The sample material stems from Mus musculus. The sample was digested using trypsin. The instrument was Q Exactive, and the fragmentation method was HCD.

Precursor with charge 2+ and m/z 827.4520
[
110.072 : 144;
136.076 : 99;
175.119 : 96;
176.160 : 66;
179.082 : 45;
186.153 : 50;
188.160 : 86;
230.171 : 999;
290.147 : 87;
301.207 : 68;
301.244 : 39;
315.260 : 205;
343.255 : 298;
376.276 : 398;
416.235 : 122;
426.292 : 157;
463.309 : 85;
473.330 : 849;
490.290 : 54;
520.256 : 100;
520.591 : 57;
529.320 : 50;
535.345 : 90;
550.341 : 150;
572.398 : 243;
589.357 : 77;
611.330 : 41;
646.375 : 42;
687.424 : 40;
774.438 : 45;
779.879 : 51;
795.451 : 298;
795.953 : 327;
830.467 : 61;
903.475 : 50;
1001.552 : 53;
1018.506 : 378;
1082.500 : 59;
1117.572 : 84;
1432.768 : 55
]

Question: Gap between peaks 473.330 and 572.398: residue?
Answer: The spacing comes out at 99.068. That corresponds to valine (V), residue mass 99.068.

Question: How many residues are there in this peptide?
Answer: Residues: 10.

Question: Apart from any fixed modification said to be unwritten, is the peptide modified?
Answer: Yes, it bears a TMT 6/10/11-plex tag on the N-terminus, oxidation on M2 and a TMT 6/10/11-plex tag on K10.

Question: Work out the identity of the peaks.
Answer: 376.276 y1 +K[TMT6plex]; 473.330 y2 +P; 572.398 y3 +V; 687.424 y4 +D; 1001.552 y7 +GQE; 343.255 b1 +[TMT6plex]-L; 490.290 b2 +M[Oxidation]; 1082.500 b7; 426.292 b2-CH4SO; 589.357 b3-CH4SO; 646.375 b4-CH4SO; 774.438 b5-CH4SO; 903.475 b6-CH4SO; 1018.506 b7-CH4SO; 1117.572 b8-CH4SO; 315.260 a1; 795.451 parent-CH4SO(2+); 136.076 Imm-Y; 230.171 tag ion; 795.953 parent-CH4SO(2+) isotope

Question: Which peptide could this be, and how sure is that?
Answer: [TMT6plex]-LM[Oxidation]YGQEDVPK[TMT6plex]
Posterior probability: 0.99

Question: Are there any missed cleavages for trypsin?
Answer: No missed sites.

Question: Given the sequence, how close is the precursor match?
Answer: The calculated value is m/z 827.4497, and the resulting error is +2.7 ppm.

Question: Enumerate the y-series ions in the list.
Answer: y1, y2, y3, y4 and y7.

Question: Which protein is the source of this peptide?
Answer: Large ribosomal subunit protein mL45 (Mrpl45, Q9D0Q7), residues 231 to 240.